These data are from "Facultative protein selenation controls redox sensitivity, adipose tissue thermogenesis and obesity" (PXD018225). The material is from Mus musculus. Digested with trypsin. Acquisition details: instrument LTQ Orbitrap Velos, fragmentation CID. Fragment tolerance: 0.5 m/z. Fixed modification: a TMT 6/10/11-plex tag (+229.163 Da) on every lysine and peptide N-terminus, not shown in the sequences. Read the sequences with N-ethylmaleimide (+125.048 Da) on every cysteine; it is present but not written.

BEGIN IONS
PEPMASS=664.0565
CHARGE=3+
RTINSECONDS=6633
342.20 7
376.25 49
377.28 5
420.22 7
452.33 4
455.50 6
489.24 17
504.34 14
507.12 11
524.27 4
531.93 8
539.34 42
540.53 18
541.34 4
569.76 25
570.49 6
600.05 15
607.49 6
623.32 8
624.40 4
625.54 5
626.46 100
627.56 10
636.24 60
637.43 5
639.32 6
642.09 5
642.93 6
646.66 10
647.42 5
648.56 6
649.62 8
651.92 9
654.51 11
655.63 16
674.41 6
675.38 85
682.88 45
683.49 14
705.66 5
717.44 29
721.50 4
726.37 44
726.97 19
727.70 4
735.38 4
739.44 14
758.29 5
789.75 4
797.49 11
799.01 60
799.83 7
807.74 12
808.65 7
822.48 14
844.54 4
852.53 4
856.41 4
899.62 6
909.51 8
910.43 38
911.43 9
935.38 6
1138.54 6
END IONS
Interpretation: NPNLELPMLLSYK (near certain, 99%)
Mods: only the fixed ones | Elemental formula: C86[13C]8H154N18[15N]2O24S | Calculated mass: 1989.1375 Da | Backbone bonds with an ion: 8 of 12 | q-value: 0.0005 | From protein: Isoform 2 of Phospholipid-transporting ATPase 11C (Atp11c, Q9QZW0-2) | Neutral mass: 1989.148 Da
Matched peaks: 376.25 [y1+], 377.28 [y1+ isotope], 504.34 [b7++], 531.93 [y7-H2O++], 539.34 [y2+], 540.53 [y2+ isotope], 569.76 [b8++], 626.46 [b9++ or y3+], 682.88 [b10++], 717.44 [b11-H2O++], 721.50 [y4-H2O+], 726.37 [b11++], 739.44 [y4+], 797.49 [b5+], 799.01 [b12-H2O++], 807.74 [b12++], 852.53 [y5+], 910.43 [b6+], 911.43 [b6+ isotope], 1138.54 [b8+]